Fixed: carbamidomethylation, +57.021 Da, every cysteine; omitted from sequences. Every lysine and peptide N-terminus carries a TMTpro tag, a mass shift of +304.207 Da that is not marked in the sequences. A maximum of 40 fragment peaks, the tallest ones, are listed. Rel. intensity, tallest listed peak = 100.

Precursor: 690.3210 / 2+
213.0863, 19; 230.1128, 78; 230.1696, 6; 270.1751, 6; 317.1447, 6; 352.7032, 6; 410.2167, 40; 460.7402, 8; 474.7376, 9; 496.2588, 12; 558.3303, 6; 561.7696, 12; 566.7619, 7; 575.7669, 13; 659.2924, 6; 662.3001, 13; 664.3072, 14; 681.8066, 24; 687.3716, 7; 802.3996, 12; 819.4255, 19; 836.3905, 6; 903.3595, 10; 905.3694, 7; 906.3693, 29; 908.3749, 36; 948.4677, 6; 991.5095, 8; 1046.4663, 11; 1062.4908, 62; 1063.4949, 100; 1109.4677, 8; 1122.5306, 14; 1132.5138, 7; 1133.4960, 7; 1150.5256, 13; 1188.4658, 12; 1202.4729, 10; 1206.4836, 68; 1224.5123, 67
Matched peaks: b6 = 1063.4949 | y2 = 230.1128 | b4 2+ = 410.2167 | precursor-NH3 2+ = 681.8066 | y2-NH3 = 213.0863 | b4 = 819.4255 | a7 = 1122.5306 | b7 2+ = 575.7669 | b7 = 1150.5256 | b4-NH3 = 802.3996 | b6-NH3 = 1046.4663 | b5 2+ = 474.7376 | b7-H2O = 1132.5138 | b7-NH3 = 1133.4960 | b7-H2O 2+ = 566.7619 | b3-NH3 = 687.3716 | y3 = 317.1447 | b5 = 948.4677 | b2-NH3 = 558.3303
Putative IDs:
#1 RNEDEDSPN (99%)
Modified residues: only the fixed ones
Chemical formula: C48[13C]7H87N15[15N]2O24
Calculated mass: 1378.6285 Da
Precursor mass error: -0.8 ppm
Protein: Large ribosomal subunit protein eL31 (Rpl31, P62900)
Residues: 92-100
Organism: Mus musculus
Measured neutral mass: 1378.627 Da
Peptide ends: one end was not made by the enzyme
Stretches of unproven order: R1-D4, P8-N9

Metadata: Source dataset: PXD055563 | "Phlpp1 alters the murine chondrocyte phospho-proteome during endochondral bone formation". Biological source: Mus musculus. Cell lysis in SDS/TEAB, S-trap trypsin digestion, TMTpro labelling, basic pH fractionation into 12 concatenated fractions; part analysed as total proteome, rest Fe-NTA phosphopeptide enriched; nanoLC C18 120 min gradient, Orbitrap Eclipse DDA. Proteins were subjected to digestion with trypsin.